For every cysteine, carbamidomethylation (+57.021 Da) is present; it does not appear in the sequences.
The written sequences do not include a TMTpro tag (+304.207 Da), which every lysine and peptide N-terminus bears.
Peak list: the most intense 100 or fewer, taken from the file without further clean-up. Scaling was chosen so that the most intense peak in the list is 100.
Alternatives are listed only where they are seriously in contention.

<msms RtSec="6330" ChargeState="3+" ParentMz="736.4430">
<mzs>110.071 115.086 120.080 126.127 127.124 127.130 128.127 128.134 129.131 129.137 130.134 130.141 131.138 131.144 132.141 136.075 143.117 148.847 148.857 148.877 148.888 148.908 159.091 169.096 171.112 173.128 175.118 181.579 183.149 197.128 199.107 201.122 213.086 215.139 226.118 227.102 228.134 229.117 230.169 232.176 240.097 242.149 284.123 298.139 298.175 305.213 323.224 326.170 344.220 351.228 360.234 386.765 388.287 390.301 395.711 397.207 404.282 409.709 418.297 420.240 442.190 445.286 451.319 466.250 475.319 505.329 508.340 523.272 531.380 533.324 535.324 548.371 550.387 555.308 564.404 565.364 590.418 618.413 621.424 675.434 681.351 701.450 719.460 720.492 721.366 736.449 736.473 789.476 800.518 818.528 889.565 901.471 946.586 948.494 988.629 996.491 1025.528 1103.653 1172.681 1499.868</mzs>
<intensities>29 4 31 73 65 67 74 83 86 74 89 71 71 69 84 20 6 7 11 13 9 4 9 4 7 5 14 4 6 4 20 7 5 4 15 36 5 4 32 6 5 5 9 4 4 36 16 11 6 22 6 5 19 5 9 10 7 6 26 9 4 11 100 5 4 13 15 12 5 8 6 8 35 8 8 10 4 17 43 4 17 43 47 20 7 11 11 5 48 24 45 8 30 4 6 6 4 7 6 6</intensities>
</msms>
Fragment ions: 451.319 (y1 +K), 550.387 (y2 +V), 621.424 (y3 +A), 720.492 (y4 +V), 946.586 (y6 +PE), 418.297 (b1 +L), 505.329 (b2 +S), 618.413 (b3 +L), 719.460 (b4 +T), 818.528 (b5 +V), 889.565 (b6 +A), 988.629 (b7 +V), 1103.653 (b8 +D), 701.450 (b4-H2O), 800.518 (b5-H2O), 1172.681 (b9-H2O), 390.301 (a1), 590.418 (a3), 143.117 (int. VA-CO), 169.096 (int. AP), 171.112 (int. VA), 173.128 (int. SL-CO), 197.128 (int. LT-H2O), 199.107 (int. PE-CO), 201.122 (int. SL), 215.139 (int. LT), 227.102 (int. PE), 229.117 (int. EV), 298.139 (int. APE), 326.170 (int. PEV), 397.207 (int. APEV), 305.213 (whole tag), 126.127 (reporter ion), 127.124 (reporter ion), 127.130 (reporter ion), 128.127 (reporter ion), 128.134 (reporter ion), 129.131 (reporter ion), 129.137 (reporter ion), 130.134 (reporter ion), 130.141 (reporter ion), 131.138 (reporter ion), 131.144 (reporter ion), 132.141 (reporter ion)
ID: LSLTVAVDSAPEVAVK
Estimated confidence: almost certain
Alternatives: none close
Modified residues: only the fixed ones
Calculated mass: 2206.3070 Da
Explained intensity: 75%
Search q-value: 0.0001
Organism: Mus musculus
Precursor neutral mass: 2206.307 Da
Order not shown by the fragments: S9-A10, P11-E12

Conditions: organism=Mus musculus. Sample details: material: chondrocytes; extract: total protein (unenriched); fraction: 11. Enzyme used for proteolysis: trypsin. The measurements were made on Orbitrap Fusion Lumos.